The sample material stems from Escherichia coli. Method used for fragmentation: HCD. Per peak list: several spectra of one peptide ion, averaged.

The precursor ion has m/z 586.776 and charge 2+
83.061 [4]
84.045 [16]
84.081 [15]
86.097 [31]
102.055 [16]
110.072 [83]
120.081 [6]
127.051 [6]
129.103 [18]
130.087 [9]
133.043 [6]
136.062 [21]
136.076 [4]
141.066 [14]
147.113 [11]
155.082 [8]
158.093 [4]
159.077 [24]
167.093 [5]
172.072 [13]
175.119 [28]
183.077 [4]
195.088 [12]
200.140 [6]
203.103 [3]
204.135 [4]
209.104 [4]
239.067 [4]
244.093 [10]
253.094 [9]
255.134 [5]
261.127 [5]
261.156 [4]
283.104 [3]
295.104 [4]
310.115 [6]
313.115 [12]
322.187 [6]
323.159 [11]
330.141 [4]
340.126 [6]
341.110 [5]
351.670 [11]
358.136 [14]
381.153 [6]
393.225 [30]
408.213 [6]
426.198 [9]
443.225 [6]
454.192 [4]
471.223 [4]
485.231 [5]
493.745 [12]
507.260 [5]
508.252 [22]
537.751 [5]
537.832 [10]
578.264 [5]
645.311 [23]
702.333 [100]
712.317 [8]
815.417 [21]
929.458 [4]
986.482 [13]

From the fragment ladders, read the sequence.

Taking the precursor at m/z 586.776 with its charge of 2+, we get a neutral mass of 1171.537 Da.

y ions: C-terminus first, starting mass water plus a proton (19.018):
y1 175.119: +156.101 = R
y2 322.187: +147.068 = F
y3 393.225: +71.038 = A
y4 508.252: +115.027 = D
y5 645.311: +137.059 = H
y6 702.333: +57.022 = G
y7 815.417: +113.084 = L/I
y8 929.458: +114.041 = N
y9 986.482: +57.024 = G
The gap from the last y ion to the whole peptide (MH+) is 186.06, which corresponds to a gap that fits W, or A + D, or E + G (order open)

b ions: N-terminus first, starting mass one proton (1.007):
b 244.093: +243.086 = a gap that fits D + Q, or E + N, or G + W (order open)
b 358.136: +114.043 = N
b 471.223: +113.087 = L/I

These steps get as far as [186.06 Da]GNLGHDAFR, leaving the gaps open. I and L are not distinguished.

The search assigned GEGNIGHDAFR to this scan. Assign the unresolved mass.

186.06: GE, 186.064 by calculation
Calculated mass 1171.537 Da; observed 1171.537 Da.

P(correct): 0.99
Fragment ions: 84.045 imm E-H2O | 86.097 imm L/I | 102.055 imm E | 110.072 imm H | 120.081 imm F | 158.093 y1-NH3 | 159.077 a2 | 167.093 internal GH-CO | 172.072 internal GN | 175.119 y1 | 195.088 internal GH | 244.093 b3 | 253.094 internal HD | 310.115 internal GHD | 322.187 y2 | 323.159 y5^2 | 330.141 a4 | 340.126 b4-H2O | 341.110 b4-NH3 | 351.670 y6^2 | 358.136 b4 | 381.153 internal GHDA | 393.225 y3 | 408.213 y7^2 | 443.225 a5 | 454.192 b5-NH3 | 471.223 b5 | 485.231 y9-NH3^2 | 493.745 y9^2 | 508.252 y4 | 578.264 parent-NH3^2 | 645.311 y5 | 702.333 y6 | 815.417 y7 | 929.458 y8 | 986.482 y9